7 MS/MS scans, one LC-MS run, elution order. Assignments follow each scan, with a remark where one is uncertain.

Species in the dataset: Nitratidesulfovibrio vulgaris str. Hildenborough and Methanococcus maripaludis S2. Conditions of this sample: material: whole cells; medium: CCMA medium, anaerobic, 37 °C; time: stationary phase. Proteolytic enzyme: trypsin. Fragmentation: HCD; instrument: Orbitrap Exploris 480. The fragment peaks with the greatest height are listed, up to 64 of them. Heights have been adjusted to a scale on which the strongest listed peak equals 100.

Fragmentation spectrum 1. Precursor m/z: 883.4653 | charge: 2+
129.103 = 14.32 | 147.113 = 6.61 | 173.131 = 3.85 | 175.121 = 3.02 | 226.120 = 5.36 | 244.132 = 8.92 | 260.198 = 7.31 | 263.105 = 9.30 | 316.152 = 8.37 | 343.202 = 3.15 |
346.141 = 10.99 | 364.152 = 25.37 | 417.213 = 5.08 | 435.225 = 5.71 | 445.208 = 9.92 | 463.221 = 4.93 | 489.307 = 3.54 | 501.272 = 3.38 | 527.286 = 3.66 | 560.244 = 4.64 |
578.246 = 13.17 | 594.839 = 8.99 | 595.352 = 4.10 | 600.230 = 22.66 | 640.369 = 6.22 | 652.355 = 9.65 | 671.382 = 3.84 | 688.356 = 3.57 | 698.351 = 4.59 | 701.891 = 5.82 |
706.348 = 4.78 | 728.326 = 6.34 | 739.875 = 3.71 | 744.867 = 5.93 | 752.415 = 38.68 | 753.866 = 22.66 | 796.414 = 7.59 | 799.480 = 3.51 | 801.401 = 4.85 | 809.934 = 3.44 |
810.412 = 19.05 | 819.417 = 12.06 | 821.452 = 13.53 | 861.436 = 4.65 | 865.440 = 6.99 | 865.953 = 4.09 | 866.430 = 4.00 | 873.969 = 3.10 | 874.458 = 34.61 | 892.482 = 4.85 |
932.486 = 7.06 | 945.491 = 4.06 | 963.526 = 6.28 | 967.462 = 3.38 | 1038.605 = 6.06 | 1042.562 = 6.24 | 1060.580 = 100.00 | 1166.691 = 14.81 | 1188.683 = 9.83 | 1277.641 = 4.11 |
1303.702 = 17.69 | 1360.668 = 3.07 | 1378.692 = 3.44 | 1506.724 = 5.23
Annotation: nothing assigned
Top hit: unknown

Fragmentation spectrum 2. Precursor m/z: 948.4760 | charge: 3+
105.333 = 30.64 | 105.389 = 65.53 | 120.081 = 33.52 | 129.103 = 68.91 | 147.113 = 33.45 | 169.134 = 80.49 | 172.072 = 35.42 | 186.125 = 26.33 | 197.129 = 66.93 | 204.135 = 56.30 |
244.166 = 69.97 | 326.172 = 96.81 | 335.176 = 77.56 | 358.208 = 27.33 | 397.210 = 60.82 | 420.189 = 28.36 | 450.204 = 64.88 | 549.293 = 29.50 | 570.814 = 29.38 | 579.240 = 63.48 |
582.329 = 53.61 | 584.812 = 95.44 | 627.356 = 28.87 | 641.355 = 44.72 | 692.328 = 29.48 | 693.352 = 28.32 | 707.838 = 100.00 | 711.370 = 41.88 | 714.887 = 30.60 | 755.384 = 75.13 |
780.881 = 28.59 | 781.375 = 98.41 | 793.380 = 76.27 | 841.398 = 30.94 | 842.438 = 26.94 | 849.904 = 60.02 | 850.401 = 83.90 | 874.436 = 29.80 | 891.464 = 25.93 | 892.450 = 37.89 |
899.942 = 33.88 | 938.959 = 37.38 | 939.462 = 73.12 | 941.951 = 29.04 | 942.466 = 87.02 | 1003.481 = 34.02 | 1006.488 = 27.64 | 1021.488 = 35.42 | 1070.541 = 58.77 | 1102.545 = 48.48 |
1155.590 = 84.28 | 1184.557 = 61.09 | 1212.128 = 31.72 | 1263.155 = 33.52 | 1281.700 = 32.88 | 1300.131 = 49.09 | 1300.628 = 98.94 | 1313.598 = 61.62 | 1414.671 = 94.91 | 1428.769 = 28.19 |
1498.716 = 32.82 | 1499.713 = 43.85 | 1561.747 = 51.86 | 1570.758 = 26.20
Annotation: {"147.113": "y1+", "244.166": "y2+", "358.208": "y3+", "1414.671": "y12+", "707.838": "y12++", "1561.747": "y13+", "781.375": "y13++", "1006.488": "y17++", "1070.541": "y18++", "1155.590": "y20++", "1212.128": "y21++", "172.072": "b2+", "420.189": "b4+", "549.293": "b10++", "584.812": "b11++", "1281.700": "b12+", "641.355": "b12++", "1428.769": "b13+", "714.887": "b13++", "1300.131": "b23++", "129.103": "y1-H2O+", "942.466": "p-NH3+++", "120.081": "immonium F", "1300.628": "b23++ isotope"}
Top hit: GNFTLGIKEHAIFPEMEADRVENPK picked at isotope +1 (90%)
Formula: C126H196N34O39S | Bond coverage: 12 of 24 | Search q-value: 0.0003 | Residues the ladder does not order: G1-N2, F3-T4, G6-I7, E9-H10, P14-E22

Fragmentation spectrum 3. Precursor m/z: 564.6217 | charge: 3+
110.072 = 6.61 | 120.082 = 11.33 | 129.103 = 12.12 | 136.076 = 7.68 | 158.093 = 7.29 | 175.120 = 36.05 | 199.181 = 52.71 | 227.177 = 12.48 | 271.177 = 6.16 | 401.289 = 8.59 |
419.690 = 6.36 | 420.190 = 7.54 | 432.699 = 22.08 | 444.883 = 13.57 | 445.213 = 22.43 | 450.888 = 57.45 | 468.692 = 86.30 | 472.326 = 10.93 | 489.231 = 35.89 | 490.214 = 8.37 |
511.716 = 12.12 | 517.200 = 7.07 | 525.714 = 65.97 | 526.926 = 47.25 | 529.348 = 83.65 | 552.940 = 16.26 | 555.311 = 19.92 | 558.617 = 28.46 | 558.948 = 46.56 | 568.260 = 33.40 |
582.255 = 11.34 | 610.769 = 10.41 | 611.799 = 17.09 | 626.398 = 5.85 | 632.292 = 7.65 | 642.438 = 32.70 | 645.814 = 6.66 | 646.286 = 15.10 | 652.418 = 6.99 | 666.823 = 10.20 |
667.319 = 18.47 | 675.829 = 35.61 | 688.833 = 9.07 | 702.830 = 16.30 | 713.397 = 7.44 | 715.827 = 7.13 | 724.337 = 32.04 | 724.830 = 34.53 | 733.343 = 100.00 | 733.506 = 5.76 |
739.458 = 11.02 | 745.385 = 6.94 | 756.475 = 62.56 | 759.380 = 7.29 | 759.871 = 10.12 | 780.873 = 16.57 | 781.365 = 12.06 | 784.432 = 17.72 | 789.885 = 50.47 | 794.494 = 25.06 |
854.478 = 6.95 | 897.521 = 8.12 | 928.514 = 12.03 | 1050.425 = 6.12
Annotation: {"175.120": "y1+", "401.289": "y3+", "472.326": "y4+", "529.348": "y5+", "642.438": "y6+", "756.475": "y7+", "611.799": "y12++", "675.829": "y13++", "450.888": "y13+++", "733.343": "y14++", "489.231": "y14+++", "789.885": "y15++", "526.926": "y15+++", "227.177": "b2+", "1050.425": "b10+", "158.093": "y1-NH3+", "271.177": "y2-NH3+", "666.823": "y13-H2O++", "667.319": "y13-NH3++", "724.337": "y14-H2O++", "724.830": "y14-NH3++", "780.873": "y15-H2O++", "781.365": "y15-NH3++", "199.181": "a2+", "558.617": "p-H2O+++", "558.948": "p-NH3+++"}
Top hit: LLDQGQAGDNIGALLR with a calcium ion in place of two protons (+37.947 Da) (unlocalised) (90%)

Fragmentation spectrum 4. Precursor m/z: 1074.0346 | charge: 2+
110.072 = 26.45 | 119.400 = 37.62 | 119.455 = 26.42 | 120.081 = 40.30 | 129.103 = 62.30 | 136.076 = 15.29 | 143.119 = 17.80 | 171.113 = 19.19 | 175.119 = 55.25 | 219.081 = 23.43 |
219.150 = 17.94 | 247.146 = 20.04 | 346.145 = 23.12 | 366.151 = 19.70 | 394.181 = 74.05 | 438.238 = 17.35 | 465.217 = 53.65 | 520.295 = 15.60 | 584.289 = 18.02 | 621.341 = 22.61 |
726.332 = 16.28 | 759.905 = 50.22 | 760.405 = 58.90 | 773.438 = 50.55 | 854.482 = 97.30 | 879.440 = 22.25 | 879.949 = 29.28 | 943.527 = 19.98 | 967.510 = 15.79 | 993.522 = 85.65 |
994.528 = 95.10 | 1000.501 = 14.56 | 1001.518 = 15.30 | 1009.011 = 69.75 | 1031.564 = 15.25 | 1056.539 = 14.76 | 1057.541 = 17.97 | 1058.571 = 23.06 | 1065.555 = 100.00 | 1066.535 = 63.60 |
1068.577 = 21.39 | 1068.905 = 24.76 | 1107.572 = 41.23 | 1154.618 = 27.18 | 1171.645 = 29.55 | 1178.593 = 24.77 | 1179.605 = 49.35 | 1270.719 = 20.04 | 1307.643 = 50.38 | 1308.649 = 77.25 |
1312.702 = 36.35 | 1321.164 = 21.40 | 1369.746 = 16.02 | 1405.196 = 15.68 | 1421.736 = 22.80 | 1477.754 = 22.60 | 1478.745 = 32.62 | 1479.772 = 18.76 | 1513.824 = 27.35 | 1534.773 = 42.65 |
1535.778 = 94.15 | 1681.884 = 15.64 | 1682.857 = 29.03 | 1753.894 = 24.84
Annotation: {"175.119": "y1+", "520.295": "y4+", "621.341": "y5+", "993.522": "y8+", "1107.572": "y9+", "1178.593": "y10+", "1307.643": "y11+", "1477.754": "y13+", "1534.773": "y14+", "247.146": "b2+", "394.181": "b3+", "465.217": "b4+", "726.332": "b7+", "879.440": "y7-NH3+", "219.150": "a2+", "366.151": "internal M[+15.9949]AF", "120.081": "immonium F", "994.528": "y8+ isotope", "1179.605": "y10+ isotope", "1308.649": "y11+ isotope", "1478.745": "y13+ isotope", "1535.778": "y14+ isotope"}
Top hit: FVM[+15.9949]AFGGIEANPQFTTLMR picked at isotope +1 (99%)
Formula: C97H148N24O27S2 | Bond coverage: 13 of 18 | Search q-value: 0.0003 | Residues the ladder does not order: F1-V2, P12-F14, T16-M18

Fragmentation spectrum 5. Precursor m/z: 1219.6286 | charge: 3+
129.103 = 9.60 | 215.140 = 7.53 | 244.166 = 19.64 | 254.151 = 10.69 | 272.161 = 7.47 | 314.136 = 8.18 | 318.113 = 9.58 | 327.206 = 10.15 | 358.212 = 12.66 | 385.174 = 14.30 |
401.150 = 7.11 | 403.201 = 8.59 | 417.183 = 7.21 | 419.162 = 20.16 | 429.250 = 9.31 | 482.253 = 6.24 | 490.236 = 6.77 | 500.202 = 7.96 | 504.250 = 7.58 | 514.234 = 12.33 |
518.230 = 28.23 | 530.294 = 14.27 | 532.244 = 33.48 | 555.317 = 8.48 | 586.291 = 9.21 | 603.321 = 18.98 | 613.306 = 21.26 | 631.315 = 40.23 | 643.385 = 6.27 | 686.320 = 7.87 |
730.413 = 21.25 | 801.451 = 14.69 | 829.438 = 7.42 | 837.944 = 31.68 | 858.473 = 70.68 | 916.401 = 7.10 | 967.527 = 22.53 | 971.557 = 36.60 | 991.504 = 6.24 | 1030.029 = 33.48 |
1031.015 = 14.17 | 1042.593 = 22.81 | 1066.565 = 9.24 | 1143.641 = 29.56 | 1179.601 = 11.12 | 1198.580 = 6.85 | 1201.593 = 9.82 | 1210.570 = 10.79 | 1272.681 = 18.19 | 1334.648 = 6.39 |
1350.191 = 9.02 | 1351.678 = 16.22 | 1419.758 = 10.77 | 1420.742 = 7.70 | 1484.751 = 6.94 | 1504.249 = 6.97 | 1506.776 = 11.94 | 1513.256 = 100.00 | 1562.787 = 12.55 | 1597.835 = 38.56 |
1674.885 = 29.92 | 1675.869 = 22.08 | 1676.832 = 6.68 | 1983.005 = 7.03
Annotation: {"244.166": "y2+", "358.212": "y3+", "429.250": "y4+", "530.294": "y5+", "643.385": "y6+", "730.413": "y7+", "801.451": "y8+", "858.473": "y9+", "971.557": "y10+", "1042.593": "y11+", "1143.641": "y12+", "1272.681": "y13+", "1419.758": "y14+", "1506.776": "y15+", "1674.885": "y17+", "837.944": "y17++", "1030.029": "y21++", "215.140": "b2+", "272.161": "b3+", "403.201": "b4+", "532.244": "b5+", "631.315": "b6+", "1484.751": "b14+", "1597.835": "b15+", "991.504": "b19++", "129.103": "y1-H2O+", "829.438": "y17-NH3++", "254.151": "b3-H2O+", "514.234": "b5-H2O+", "613.306": "b6-H2O+", "1031.015": "b20-H2O++", "1334.648": "b26-NH3++", "504.250": "a5+", "603.321": "a6+", "314.136": "internal PDT", "318.113": "internal GME", "385.174": "internal PDTA", "417.183": "internal GMEV", "419.162": "internal TGME"}
Top hit: LTGMEVPTELERAGIPDTAPASFETALGASLTANPK picked at isotope +1 (99%)
Formula: C159H259N41O55S | Bond coverage: 22 of 35 | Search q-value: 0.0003 | Residues the ladder does not order: L1-T2, P7-G14, P16-A19, P20-A21, P35-K36

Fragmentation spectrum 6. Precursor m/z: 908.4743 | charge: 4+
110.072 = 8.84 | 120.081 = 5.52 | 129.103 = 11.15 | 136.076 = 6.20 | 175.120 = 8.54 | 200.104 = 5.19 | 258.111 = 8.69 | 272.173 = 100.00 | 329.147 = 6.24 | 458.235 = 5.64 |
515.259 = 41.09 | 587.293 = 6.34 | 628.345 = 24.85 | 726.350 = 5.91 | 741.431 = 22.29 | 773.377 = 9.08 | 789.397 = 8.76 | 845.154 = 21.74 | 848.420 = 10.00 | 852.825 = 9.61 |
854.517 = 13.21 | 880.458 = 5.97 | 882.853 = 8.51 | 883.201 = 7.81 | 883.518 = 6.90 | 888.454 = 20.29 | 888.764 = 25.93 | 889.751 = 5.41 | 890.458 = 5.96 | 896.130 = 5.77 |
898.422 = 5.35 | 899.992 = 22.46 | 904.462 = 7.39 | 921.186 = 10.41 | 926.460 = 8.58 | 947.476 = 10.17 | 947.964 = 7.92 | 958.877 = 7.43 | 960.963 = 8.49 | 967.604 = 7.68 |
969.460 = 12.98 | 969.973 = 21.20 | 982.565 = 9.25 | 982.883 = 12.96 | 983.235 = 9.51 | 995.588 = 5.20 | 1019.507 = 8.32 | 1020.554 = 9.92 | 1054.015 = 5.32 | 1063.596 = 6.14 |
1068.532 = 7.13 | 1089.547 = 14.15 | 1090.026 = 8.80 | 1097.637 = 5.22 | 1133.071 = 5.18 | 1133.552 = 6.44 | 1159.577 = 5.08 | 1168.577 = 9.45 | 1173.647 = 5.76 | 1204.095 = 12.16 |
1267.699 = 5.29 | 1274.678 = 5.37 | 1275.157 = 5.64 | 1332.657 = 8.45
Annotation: {"175.120": "y1+", "272.173": "y2+", "458.235": "y4+", "515.259": "y5+", "628.345": "y6+", "741.431": "y7+", "854.517": "y8+", "967.604": "y9+", "789.397": "b7+", "888.454": "b8+", "1019.507": "b9+", "969.460": "b18++", "726.350": "b21+++", "587.293": "b11-H2O++", "960.963": "b18-NH3++", "1159.577": "b23-NH3++", "200.104": "internal AQ", "258.111": "internal QE", "329.147": "internal AQE", "120.081": "immonium F"}
Top hit: ERFDAVAVMTATDVDKTSPAASAAQELLLLGADPR picked at isotope +1 (85%); else another sequence or form (15%)
Formula: C156H257N43O54S | Bond coverage: 13 of 34 | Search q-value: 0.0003 | Residues the ladder does not order: E1-A7, T10-S18, P19-A21, S22-E26, A32-D33

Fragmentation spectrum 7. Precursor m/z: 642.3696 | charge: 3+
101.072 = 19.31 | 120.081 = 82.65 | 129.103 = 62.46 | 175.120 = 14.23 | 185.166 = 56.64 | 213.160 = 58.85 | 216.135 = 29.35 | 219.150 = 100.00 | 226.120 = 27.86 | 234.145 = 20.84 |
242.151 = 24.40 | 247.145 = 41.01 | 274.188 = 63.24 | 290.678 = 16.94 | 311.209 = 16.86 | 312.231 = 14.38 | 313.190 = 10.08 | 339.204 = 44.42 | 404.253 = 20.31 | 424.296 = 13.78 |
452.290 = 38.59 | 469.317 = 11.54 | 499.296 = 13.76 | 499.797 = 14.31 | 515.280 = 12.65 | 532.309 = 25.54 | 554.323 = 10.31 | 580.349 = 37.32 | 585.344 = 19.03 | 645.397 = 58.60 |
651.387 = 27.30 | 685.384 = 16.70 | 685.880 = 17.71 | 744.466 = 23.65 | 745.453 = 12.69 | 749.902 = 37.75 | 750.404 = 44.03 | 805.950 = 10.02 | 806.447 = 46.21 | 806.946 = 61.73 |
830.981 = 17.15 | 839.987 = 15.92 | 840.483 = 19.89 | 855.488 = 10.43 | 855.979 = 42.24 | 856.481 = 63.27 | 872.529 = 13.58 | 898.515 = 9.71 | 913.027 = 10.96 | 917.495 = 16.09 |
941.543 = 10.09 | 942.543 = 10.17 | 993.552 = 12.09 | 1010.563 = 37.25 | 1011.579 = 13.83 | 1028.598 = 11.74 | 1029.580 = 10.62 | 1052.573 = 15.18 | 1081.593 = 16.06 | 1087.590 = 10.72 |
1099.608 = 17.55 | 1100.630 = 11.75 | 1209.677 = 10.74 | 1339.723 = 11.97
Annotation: {"234.145": "y2+", "404.253": "y4+", "532.309": "y5+", "645.397": "y6+", "744.466": "y7+", "872.529": "y9+", "941.543": "y10+", "1028.598": "y11+", "1099.608": "y12+", "839.987": "y18++", "247.145": "b2+", "585.344": "b6+", "129.103": "y1-H2O+", "216.135": "y2-H2O+", "515.280": "y5-NH3+", "855.488": "y9-NH3+", "1010.563": "y11-H2O+", "1081.593": "y12-H2O+", "1209.677": "y13-H2O+", "830.981": "y18-H2O++", "219.150": "a2+", "226.120": "internal PGA", "242.151": "internal GAL", "313.190": "internal LQA", "339.204": "internal PGAL", "452.290": "internal PGALL", "580.349": "internal PGALLQ", "101.072": "immonium Q", "120.081": "immonium F", "840.483": "y18++ isotope", "942.543": "y10+ isotope"}
Top hit: VFPGALLQASS[-18.0106]GAVLQAVSK (60%); else VFPGALLQAS[-18.0106]SGAVLQAVSK (30%)
Positional isomers that this scan does not fully resolve.